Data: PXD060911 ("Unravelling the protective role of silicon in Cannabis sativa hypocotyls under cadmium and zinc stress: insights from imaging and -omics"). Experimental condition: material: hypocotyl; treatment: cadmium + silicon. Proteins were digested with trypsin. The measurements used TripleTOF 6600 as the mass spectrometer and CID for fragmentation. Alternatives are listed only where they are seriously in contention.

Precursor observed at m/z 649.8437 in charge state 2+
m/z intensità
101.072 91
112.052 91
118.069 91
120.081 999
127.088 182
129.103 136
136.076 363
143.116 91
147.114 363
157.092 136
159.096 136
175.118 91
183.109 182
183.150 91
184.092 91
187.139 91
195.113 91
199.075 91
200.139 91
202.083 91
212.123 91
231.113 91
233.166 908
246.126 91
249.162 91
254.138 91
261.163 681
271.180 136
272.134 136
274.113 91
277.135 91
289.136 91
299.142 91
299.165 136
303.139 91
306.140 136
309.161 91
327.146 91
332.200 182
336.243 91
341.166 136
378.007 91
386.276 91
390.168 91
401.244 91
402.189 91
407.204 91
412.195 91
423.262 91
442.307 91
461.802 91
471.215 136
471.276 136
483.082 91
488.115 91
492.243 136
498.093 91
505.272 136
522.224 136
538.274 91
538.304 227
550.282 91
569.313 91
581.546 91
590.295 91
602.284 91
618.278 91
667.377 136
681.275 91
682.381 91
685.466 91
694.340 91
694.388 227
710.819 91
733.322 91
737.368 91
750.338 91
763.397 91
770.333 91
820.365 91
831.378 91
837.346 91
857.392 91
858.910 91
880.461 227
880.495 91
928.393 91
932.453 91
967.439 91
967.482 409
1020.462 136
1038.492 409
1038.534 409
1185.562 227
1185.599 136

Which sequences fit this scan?
LFASWGVDYLK
Match confidence: 99%

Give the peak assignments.
m/z 120.081: F immonium
m/z 129.103: y1-H2O
m/z 136.076: Y immonium
m/z 147.114: y1
m/z 233.166: a2
m/z 261.163: b2
m/z 332.200: b3
m/z 423.262: y3
m/z 694.388: y6
m/z 880.461: y7
m/z 967.482: y8
m/z 1038.534: y9
m/z 1185.599: y10

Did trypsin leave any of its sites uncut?
No missed sites.

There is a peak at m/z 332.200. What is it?
The ion b3 gives the peak at m/z 332.200; it corresponds to the first 3 residues (LFA), charge 1+.